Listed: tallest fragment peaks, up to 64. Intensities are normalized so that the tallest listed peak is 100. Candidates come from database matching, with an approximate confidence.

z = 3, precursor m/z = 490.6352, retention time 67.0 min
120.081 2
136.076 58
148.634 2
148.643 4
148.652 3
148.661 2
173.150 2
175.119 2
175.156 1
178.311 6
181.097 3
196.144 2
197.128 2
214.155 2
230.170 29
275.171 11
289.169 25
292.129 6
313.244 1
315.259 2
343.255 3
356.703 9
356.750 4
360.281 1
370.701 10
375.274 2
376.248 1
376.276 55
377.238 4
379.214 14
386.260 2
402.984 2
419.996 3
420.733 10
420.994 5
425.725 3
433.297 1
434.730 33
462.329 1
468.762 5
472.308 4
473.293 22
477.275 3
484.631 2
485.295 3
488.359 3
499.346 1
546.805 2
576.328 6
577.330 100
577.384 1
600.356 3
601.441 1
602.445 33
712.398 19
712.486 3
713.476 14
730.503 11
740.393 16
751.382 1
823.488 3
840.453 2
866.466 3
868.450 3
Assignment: (tmt)-LD(-h2o)HYQILK(tmt) (prob. 90%)
Modified residues: a TMT 6/10/11-plex tag on the N-terminus, dehydration on D2 and a TMT 6/10/11-plex tag on K8; Explained intensity: 72%; Bond coverage: 5 of 7; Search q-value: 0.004; Neutral mass: 1468.884 Da; Residues whose order the peaks leave open: D2-H3
Annotation: immonium Y 136.076; tag ion 230.170; b3 2+ 289.169; internal-YQ 292.129; a1 315.259; b1 343.255; b4 2+ 370.701; y1 376.276; b5-H2O 2+ 425.725; b5 2+ 434.730; precursor-H2O 3+ 484.631; b3 577.330; y3 602.445; a4 712.398; y4-NH3 713.476; y4 730.503; b4 740.393; a5 840.453; b5 868.450

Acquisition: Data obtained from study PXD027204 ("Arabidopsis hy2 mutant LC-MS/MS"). Sampled organism(s): Arabidopsis thaliana. Sample conditions: strain: Col-4; material: seedlings; genotype: wild type; medium: half-strength Murashige and Skoog, 1% sucrose, agar; fraction: 5. Digestion of the proteins employed trypsin. Recorded with HCD fragmentation (instrument: Orbitrap Fusion Lumos).